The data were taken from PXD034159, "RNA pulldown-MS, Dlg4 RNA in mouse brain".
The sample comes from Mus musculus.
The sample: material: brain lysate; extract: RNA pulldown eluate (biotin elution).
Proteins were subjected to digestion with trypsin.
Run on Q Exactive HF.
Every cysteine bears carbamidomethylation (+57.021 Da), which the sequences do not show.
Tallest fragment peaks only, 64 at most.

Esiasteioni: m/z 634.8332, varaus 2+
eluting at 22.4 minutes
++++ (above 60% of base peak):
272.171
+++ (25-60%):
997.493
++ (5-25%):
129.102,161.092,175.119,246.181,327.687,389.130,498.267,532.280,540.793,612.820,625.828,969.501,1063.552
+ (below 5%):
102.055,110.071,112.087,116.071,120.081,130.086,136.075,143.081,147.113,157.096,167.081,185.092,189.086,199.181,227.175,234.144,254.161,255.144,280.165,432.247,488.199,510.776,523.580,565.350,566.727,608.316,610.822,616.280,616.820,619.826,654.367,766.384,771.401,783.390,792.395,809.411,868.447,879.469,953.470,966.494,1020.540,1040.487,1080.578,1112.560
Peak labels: imm E 102.06, imm R-NH3 112.09, internal-PS-CO 157.10, a2 161.09, internal-PS-H2O 167.08, y1 175.12, internal-PS 185.09, b2 189.09, y2-H2O 254.16, y2-NH3 255.14, y2 272.17, y5++ 327.69, y4 498.27, y9-NH3++ 532.28, y9++ 540.79, precursor-H2O++ 625.83, y5 654.37, y6-NH3 766.38, b7 771.40, b8 868.45, y7-NH3 879.47, y8-NH3 966.49, a9 969.50, b9 997.49, y9-NH3 1063.55, y9 1080.58
Candidate: STPSLERPEPR [very strong, 99%]
Elemental formula: C53H89N17O19
Calculated monoisotopic mass: 1267.6521 Da
Error: -0.2 ppm
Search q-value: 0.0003
Precursor neutral mass: 1267.652 Da
Order not fixed by the main ion series: S1-T2, P3-E6